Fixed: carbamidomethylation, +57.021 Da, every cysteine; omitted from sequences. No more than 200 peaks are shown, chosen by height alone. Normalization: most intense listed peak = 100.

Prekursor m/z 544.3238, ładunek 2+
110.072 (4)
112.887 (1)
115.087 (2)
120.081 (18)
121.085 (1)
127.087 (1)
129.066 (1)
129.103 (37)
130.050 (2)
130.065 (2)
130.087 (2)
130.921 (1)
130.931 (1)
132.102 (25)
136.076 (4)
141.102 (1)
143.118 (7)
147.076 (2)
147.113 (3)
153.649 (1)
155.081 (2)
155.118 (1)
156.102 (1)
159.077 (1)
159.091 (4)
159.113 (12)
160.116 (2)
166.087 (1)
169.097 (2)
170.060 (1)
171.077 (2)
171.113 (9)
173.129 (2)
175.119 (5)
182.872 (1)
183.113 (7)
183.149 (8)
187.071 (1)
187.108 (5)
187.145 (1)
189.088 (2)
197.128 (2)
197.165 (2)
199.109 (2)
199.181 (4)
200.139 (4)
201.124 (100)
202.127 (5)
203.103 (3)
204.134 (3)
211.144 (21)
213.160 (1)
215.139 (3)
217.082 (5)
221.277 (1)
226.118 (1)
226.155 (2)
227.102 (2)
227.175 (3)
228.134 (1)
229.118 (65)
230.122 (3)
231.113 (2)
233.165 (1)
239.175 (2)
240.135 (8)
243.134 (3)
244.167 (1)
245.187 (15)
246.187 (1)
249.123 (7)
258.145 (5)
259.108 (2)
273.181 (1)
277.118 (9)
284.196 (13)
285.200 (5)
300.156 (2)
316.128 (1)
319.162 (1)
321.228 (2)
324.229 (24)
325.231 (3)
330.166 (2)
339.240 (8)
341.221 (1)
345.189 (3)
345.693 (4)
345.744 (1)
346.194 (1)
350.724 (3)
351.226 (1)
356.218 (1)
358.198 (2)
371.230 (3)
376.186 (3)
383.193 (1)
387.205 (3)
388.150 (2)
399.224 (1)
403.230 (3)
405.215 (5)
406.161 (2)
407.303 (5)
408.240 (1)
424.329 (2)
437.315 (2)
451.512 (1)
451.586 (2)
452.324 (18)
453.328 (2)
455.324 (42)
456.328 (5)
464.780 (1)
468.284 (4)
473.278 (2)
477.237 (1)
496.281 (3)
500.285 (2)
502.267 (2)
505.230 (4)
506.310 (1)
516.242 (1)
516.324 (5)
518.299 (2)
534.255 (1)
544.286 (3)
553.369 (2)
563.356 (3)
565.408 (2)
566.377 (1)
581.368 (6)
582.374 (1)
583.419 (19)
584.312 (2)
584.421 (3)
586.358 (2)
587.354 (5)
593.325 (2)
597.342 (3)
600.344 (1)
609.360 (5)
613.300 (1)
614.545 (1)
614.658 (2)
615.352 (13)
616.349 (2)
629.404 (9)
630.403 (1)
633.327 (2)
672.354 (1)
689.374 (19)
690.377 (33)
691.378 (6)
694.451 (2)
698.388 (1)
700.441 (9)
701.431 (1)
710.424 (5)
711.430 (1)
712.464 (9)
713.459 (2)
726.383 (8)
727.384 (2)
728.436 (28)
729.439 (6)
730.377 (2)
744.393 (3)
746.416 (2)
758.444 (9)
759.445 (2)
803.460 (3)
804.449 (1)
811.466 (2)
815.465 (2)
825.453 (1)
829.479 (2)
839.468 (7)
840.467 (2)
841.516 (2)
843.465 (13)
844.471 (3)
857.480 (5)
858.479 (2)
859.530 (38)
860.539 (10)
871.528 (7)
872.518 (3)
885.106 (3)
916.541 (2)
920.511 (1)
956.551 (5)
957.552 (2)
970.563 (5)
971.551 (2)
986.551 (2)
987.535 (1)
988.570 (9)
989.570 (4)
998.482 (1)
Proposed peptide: VEFEKPLLL, secure
PTMs: none
Error: +0.5 ppm
Explained intensity: 52%
Cleavages seen: 8 of 8
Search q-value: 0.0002
Protein match: Heat shock protein 60, mitochondrial (HSP60, P19882)
Position in protein: 234-242
Taxon: Saccharomyces cerevisiae
Stretches of unproven order: none
Peak labels: 201.12 -> a2, 229.12 -> b2, 455.32 -> y4, 859.53 -> y7, 132.10 -> y1, 324.23 -> internal PLL, 211.14 -> internal PL, 583.42 -> y5, 120.08 -> Imm-F, 452.32 -> internal KPLL, 245.19 -> y2, 843.47 -> b7, 860.54 -> y7 isotope, 988.57 -> y8, 277.12 -> internal EF, 712.46 -> y6, 183.15 -> internal PL-CO, 240.14 -> internal EK-H2O, 339.24 -> internal KPL, 249.12 -> internal EF-CO, 405.22 -> internal FEK, 970.56 -> y8-H2O, 456.33 -> y4 isotope, 202.13 -> a2 isotope, 956.55 -> b8, 258.15 -> internal EK, 468.28 -> internal EKPL, 989.57 -> y8 isotope, 505.23 -> b4, 227.18 -> y2-H2O, 376.19 -> b3, 844.47 -> b7 isotope, 230.12 -> b2 isotope, 387.21 -> internal FEK-H2O, 584.42 -> y5 isotope, 325.23 -> internal PLL isotope, 406.16 -> internal EFE, 633.33 -> b5, 730.38 -> b6, 226.16 -> internal KP, 694.45 -> y6-H2O, 841.52 -> y7-H2O, 815.47 -> a7, 259.11 -> internal EF-H2O, 502.27 -> internal FEKP, 453.33 -> internal KPLL isotope, 388.15 -> internal EFE-H2O, 971.55 -> y8-NH3, 957.55 -> b8 isotope, 437.32 -> y4-H2O, 477.24 -> a4, 534.26 -> internal EFEK, 121.09 -> Imm-F isotope, 825.45 -> b7-H2O

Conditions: Origin (species): Saccharomyces cerevisiae. Conditions of this sample: material: affinity-purified protein complexes from cell lysate; medium: YPD rich medium; time: grown to OD600 1.0; extract: anti-FLAG or IgG bead affinity purification, on-bead trypsin digest. Enzymatic digestion was performed using trypsin. Acquired on Q Exactive HF with HCD.